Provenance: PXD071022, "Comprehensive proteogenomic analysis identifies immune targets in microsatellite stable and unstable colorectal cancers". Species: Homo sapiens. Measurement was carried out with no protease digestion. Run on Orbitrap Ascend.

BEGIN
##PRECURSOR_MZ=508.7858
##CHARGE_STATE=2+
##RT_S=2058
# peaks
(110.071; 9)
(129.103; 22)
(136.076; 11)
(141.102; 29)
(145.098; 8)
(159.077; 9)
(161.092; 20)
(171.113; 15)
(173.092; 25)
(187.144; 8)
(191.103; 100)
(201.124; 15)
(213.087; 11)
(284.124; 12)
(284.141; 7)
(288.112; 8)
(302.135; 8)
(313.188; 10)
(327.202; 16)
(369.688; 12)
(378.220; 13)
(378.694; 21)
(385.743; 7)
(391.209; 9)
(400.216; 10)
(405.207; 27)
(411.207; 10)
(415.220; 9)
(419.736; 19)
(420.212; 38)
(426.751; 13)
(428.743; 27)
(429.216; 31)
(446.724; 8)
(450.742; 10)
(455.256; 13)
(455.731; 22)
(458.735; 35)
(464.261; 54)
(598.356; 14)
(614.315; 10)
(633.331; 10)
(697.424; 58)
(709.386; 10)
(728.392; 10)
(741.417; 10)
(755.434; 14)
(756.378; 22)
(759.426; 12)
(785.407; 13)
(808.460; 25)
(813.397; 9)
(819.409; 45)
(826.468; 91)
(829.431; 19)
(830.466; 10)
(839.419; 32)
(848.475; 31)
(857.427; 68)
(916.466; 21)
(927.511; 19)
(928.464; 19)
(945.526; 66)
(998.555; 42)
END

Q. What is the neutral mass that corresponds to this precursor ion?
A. 1015.557 Da, found by subtracting 1.00728 from the m/z and multiplying the difference by 2.

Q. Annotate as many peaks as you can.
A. 191.103 -> y2 | 848.475 -> y8 | 945.526 -> y9 | 598.356 -> b6 | 697.424 -> b7 | 826.468 -> b8 | 927.511 -> b9 | 464.261 -> b9 2+ | 173.092 -> y2-H2O | 302.135 -> y3-H2O | 830.466 -> y8-H2O | 808.460 -> b8-H2O | 455.256 -> b9-H2O 2+ | 141.102 -> a2 | 313.188 -> int(PSK)

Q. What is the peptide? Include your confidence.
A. APSKTLVETA
ID confidence: secure, 99%